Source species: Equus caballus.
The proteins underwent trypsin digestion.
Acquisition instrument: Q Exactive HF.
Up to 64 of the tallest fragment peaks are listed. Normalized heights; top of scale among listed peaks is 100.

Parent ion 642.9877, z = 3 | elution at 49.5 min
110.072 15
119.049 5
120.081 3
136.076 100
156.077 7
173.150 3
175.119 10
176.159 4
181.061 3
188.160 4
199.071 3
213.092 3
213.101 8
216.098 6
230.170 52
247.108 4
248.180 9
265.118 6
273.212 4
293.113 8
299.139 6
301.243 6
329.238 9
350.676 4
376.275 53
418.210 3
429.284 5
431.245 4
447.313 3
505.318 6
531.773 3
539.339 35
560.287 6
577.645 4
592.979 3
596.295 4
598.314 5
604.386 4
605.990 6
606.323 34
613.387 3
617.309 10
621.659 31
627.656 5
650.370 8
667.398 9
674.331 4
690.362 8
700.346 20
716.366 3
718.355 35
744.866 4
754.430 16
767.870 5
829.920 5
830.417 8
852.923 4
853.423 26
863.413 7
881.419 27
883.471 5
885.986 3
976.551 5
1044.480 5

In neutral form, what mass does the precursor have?
Using (m/z − 1.00728) × 3, the mass is 1925.941 Da.

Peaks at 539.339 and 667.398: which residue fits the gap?
gap=128.059; residue=glutamine (Q); residue mass=128.059

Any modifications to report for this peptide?
Yes, as follows: a TMT 6/10/11-plex tag on the N-terminus and a TMT 6/10/11-plex tag on K12.

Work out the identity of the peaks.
{"y1 +K[+229.1629]": 376.275, "y2 +Y": 539.339, "y3 +Q": 667.398, "y4 +S": 754.430, "y5 +E": 883.471, "b2 +[+229.1629]-SN": 431.245, "b3 +E": 560.287, "b4 +G": 617.309, "b5 +T": 718.355, "b6 +Y": 881.419, "b7 +Y": 1044.480, "y3-NH3": 650.370, "y7-H2O^2": 596.295, "b5-H2O": 700.346, "b6-H2O": 863.413, "a5": 690.362, "a6": 853.423, "int SQ": 216.098, "int TY-H2O": 247.108, "int TY": 265.118, "int YE": 293.113, "imm. Y": 136.076, "whole tag": 230.170}

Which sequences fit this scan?
[+229.1629]-SNEGTYYESQYK[+229.1629]
Certainty: 0.99

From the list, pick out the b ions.
b2, b3, b4, b5, b6 and b7.

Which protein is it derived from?
Ceruloplasmin (CP, F6PQ46), residues 484 to 495.

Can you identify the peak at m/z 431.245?
m/z 431.245 corresponds to b2, i.e. the first 2 residues (SN), charge 1+.

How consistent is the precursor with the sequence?
The theoretical m/z is 642.9877, which gives an error of 0.0 ppm.